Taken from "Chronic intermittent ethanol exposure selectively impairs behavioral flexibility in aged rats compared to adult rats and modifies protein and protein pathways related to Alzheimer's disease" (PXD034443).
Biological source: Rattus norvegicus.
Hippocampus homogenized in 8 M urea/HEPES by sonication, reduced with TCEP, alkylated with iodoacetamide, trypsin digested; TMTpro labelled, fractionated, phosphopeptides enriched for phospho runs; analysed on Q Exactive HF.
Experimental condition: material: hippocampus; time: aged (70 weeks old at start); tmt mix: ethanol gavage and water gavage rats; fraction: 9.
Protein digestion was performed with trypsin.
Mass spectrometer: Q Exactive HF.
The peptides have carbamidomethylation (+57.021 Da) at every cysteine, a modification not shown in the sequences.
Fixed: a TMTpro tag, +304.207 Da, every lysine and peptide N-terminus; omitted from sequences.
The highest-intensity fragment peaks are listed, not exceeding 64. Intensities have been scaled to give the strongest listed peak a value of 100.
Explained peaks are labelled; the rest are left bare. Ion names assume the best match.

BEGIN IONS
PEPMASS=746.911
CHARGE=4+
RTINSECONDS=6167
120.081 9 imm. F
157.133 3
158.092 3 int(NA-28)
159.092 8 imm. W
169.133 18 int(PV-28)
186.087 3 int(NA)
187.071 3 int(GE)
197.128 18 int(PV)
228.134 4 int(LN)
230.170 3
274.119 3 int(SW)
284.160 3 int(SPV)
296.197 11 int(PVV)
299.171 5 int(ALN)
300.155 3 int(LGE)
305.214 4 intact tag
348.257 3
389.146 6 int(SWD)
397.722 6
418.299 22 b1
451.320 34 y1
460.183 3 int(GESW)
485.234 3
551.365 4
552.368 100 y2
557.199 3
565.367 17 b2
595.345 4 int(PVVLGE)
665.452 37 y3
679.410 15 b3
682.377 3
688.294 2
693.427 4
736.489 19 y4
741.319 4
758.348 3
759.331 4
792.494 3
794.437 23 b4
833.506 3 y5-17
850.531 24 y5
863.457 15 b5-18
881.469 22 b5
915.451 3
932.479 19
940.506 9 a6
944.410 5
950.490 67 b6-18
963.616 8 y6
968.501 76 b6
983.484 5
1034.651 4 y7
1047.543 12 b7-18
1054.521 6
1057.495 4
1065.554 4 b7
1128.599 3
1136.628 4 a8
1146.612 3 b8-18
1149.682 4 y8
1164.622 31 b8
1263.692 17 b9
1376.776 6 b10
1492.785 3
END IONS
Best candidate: LFNDSSPVVLGESWDALNAITK (confidence 0.99)
Mods: only the fixed ones | Elemental formula: C123[13C]14H216N28[15N]4O41 | Intensity explained: 88% | Bonds covered: 18 of 21 | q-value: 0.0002 | Observed mass: 2983.615 Da | Order not fixed by the main ion series: G11-W14